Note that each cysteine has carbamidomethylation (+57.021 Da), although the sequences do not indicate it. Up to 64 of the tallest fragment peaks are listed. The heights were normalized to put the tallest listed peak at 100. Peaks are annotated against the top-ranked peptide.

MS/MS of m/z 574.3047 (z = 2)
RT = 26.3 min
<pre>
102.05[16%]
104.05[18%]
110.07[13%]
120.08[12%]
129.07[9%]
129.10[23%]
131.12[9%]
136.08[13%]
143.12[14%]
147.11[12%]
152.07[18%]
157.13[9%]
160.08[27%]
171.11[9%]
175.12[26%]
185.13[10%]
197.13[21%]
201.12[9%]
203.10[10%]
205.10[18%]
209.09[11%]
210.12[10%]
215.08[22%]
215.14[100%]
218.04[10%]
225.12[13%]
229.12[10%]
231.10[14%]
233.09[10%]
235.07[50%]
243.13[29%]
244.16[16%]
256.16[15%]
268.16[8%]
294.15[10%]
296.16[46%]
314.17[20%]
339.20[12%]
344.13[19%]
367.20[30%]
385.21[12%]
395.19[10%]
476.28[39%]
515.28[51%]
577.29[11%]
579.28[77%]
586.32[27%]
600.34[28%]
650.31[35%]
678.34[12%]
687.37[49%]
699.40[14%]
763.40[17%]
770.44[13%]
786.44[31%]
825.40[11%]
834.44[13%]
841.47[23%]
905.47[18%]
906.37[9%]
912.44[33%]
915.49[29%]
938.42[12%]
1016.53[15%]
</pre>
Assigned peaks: 102.05 [a(1)] | 104.05 [Imm-M] | 129.10 [y(1)-H2O] | 147.11 [y(1)] | 215.14 [a(2)] | 225.12 [b(2)-H2O] | 243.13 [b(2)] | 256.16 [internal IAA] | 294.15 [y(2)] | 296.16 [b(3)-H2O] | 314.17 [b(3)] | 367.20 [b(4)-H2O] | 385.21 [b(4)] | 395.19 [y(3)] | 515.28 [y(5)-CH4SO] | 579.28 [y(5)] | 586.32 [y(6)-CH4SO] | 650.31 [y(6)] | 699.40 [y(7)-CH4SO] | 763.40 [y(7)] | 770.44 [y(8)-CH4SO] | 834.44 [y(8)] | 841.47 [y(9)-CH4SO] | 905.47 [y(9)]
Possible sequences:
1. EIAALAPSTM(ox)K: 99%
PTMs: oxidation on M10 | Chemical formula: C49H86N12O17S | Precursor error: -0.5 ppm | Bonds covered: 8 of 10 | From protein: Actin, cytoplasmic 1-like (LOC116295044, A0A6P8I139) | Protein positions: 317-327 | Observed mass: 1146.595 Da

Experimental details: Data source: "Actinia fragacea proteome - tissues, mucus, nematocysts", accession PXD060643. Material from Actinia fragacea was analysed. Conditions of this sample: extract: SDT buffer protein extract, trypsin digest. Protein digestion was performed with trypsin. Instrument for these spectra: Q Exactive HF.